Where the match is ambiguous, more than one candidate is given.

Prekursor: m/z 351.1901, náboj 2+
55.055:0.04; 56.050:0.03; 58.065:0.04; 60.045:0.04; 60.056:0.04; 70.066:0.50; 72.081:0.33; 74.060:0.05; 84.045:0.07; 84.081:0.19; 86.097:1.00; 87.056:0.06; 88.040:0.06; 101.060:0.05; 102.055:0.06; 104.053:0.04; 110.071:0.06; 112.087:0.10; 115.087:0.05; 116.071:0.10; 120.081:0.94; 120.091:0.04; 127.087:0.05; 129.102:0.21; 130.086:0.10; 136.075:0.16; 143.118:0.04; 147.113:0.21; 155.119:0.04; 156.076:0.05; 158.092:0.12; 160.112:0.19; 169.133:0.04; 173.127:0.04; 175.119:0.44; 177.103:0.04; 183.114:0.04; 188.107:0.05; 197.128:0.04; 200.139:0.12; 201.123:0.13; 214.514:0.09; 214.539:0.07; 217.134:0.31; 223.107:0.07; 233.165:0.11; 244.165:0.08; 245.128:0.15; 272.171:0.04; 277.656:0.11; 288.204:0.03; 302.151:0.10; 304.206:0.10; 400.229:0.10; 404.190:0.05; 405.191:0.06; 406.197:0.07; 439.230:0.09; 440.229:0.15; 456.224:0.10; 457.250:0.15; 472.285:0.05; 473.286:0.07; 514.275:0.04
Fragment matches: 175.12 = y1 +R, 400.23 = y4 +PGA, 457.25 = y5 +G, 245.13 = b2 +ML, 302.15 = b3 +G, 456.22 = b5 +PG, 158.09 = y1-NH3, 440.23 = y5-NH3, 217.13 = a2, 70.07 = imm P, 86.10 = imm L/I, 104.05 = imm M, 112.09 = imm R-NH3
What it could be:
1) MLGPGAR | 0.85
Modified residues: none
Molecular formula: C29H52N10O8S
Theoretical neutral mass: 700.3690 Da
Mass error: -4.8 ppm
Matched intensity: 40%
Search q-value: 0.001
Protein match: FGF1 intracellular binding protein (FIBP, A0A8J8Y1N2)
Location: 1-7
Observed mass: 700.366 Da
Order taken from the database: M1-L2, P4-G5

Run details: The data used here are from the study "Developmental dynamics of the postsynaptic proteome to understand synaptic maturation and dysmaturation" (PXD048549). Species listed for the study: Callithrix jacchus and Mus musculus. Postsynaptic density purified by differential and sucrose gradient centrifugation; reduction, carboxymethylation, desalting, trypsin digestion; nano-LC C18 250 min gradient on Q Exactive HF-X, positive mode, top-10 data-dependent acquisition, label-free quantification. Experimental condition: health: normal; time: adult; extract: postsynaptic density fraction. Digestion of the proteins employed trypsin. How were the spectra acquired? On Q Exactive HF-X, using HCD.